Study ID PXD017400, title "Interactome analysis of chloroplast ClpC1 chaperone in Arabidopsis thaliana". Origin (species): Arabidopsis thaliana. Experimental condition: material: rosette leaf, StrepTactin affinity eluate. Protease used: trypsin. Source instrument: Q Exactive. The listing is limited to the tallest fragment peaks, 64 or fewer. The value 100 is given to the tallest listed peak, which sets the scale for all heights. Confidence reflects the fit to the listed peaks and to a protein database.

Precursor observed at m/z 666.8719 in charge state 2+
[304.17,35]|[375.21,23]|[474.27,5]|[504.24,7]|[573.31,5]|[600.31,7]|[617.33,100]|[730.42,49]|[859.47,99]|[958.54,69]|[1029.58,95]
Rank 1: GFVAVEIPFTPR 0.90
Error: +4.1 ppm
Explained intensity: 97%
Bonds covered: 5 of 11
Specificity: one end was not made by the enzyme
Marked peaks: 304.17 -> b3, 375.21 -> b4, 474.27 -> b5, 600.31 -> y5-NH3, 617.33 -> y5, 730.42 -> y6, 859.47 -> y7, 958.54 -> y8, 1029.58 -> y9